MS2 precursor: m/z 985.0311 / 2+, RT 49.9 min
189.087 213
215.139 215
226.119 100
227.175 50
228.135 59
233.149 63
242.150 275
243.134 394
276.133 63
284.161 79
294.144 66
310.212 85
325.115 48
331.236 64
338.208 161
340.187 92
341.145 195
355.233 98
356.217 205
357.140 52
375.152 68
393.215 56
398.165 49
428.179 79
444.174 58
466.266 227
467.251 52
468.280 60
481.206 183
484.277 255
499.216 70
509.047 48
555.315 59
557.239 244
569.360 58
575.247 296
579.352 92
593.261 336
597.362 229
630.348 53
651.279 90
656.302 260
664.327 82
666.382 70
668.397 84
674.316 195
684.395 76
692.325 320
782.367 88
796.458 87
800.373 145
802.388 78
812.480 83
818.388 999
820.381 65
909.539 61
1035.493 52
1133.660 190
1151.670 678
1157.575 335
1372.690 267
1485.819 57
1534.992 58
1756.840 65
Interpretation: ELLQLSKPELPQDGTSTL (prob. 99%)
Elemental formula: C86H145N21O31 | Calculated monoisotopic mass: 1968.0415 Da | Explained intensity: 62% | Backbone bonds with an ion: 9 of 17 | Stretches of unproven order: E1-L2, E9-L10, P11-S16, T17-L18
Peak labels:
- 818.388: y8
- 1151.670: b10
- 243.134: b2
- 1157.575: y11
- 242.150: int LQ
- 1372.690: y13
- 484.277: b4
- 597.362: b5
- 466.266: b4-H2O
- 215.139: a2
- 189.087: int TS
- 356.217: b3
- 341.145: int PQD
- 1133.660: b10-H2O
- 338.208: b3-H2O
- 800.373: y8-H2O
- 226.119: int PQ
- 355.233: int LLQ
- 340.187: int PEL
- 579.352: b5-H2O
- 812.480: b7
- 684.395: b6
- 499.216: int PQDGT
- 666.382: b6-H2O
- 233.149: y2
- 909.539: b8
- 468.280: int KPEL
- 467.251: b4-NH3
- 227.175: int LL
- 398.165: int PQDG

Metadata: Species of origin: Homo sapiens. Which fragmentation method? HCD.